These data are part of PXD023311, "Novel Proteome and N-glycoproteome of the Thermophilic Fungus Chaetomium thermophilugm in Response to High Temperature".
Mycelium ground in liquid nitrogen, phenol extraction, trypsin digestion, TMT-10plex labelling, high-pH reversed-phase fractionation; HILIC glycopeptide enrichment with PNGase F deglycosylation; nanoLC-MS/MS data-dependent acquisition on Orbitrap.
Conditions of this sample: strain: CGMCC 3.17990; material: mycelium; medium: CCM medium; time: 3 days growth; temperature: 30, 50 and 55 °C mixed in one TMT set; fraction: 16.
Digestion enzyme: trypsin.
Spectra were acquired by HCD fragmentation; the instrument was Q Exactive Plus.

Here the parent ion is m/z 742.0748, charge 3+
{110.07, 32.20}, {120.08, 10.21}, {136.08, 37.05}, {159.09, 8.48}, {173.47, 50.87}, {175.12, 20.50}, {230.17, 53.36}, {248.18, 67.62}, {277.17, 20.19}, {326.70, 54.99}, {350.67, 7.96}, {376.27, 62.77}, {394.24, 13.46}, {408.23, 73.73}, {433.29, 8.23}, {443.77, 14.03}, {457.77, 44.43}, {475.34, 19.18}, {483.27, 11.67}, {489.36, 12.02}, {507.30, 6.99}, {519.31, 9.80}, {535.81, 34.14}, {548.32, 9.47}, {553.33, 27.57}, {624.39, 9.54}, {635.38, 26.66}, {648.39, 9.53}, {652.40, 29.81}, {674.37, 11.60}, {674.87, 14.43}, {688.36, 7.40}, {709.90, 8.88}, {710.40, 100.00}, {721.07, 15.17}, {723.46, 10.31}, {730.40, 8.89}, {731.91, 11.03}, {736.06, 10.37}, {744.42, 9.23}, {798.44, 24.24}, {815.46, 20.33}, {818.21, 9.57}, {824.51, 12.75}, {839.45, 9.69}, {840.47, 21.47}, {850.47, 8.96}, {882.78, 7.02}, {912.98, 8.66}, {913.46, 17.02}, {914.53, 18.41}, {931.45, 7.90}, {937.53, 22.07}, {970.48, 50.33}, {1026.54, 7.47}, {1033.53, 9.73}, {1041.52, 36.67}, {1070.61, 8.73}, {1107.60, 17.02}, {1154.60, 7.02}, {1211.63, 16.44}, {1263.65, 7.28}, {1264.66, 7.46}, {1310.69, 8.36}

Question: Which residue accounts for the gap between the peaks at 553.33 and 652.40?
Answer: Spacing 99.07 -> valine (V), residue mass 99.07.

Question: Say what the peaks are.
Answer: y1 +K[+229.1629] = 376.27; y2 +V = 475.34; y3 +C[+57.0215] = 635.38; y4 +Y = 798.44; y5 +D = 913.46; y6 +G = 970.48; y7 +A = 1041.52; y8 +L = 1154.60; y9 +G = 1211.63; y10 +V = 1310.69; b3 +[+229.1629]-VSH = 553.33; b3++ = 277.17; b4 +V = 652.40; b4++ = 326.70; b5 +Y = 815.46; b5++ = 408.23; b6 +V = 914.53; b6++ = 457.77; b7++ +V = 507.30; b8 +G = 1070.61; b8++ = 535.81; imm. H = 110.07; imm. Y = 136.08; whole tag = 230.17

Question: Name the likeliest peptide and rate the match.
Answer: [+229.1629]-VSHVYVVGLAGDYC[+57.0215]VK[+229.1629] [99%]